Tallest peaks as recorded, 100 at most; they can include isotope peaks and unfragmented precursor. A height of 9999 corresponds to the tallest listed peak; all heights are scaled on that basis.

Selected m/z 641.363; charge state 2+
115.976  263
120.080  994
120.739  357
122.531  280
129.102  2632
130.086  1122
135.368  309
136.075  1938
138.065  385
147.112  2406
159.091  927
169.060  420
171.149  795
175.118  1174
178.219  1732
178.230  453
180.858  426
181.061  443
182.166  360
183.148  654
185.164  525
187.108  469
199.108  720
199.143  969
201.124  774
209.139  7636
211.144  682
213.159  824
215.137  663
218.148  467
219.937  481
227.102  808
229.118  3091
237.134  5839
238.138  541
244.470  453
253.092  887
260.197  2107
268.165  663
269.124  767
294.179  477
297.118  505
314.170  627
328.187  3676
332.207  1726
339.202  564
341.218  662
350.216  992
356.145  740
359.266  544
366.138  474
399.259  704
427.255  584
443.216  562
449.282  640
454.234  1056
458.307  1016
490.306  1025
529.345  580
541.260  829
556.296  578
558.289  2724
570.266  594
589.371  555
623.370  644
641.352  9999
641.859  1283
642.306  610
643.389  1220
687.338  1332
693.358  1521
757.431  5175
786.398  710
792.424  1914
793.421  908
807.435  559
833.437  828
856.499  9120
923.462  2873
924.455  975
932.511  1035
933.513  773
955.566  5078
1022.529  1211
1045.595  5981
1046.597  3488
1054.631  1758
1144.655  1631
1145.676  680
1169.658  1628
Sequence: HVLVEDVMVLK
Conf.: very high, 99%
PTMs: none | Monoisotopic mass: 1280.7162 Da | Bonds covered: 9 of 10 | Protein: Nesprin-2 (SYNE2, Q8WXH0) | Precursor neutral mass: 1280.711 Da
Fragment matches: 129.102 y1-H2O, 130.086 y1-NH3, 147.112 y1, 209.139 a2, 237.134 b2, 238.138 b2 isotope, 260.197 y2, 332.207 b3-H2O, 350.216 b3, 359.266 y3, 449.282 b4, 490.306 y4, 589.371 y5, 693.358 b6, 792.424 b7, 793.421 b7 isotope, 833.437 y7, 923.462 b8, 932.511 y8, 933.513 y8 isotope, 1022.529 b9, 1045.595 y9, 1046.597 y9 isotope, 1144.655 y10

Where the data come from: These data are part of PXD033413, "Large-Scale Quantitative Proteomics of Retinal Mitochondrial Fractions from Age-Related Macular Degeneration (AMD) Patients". The sample originates from Homo sapiens. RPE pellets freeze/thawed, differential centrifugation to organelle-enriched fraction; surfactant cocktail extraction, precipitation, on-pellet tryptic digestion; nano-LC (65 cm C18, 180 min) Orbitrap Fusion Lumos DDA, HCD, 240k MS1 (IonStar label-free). Conditions of this sample: material: retinal pigment epithelium, organelle-enriched fraction; clinical group: early AMD (Minnesota Grading System stage 2). For digestion, trypsin was used. Instrument of acquisition: Orbitrap Fusion Lumos.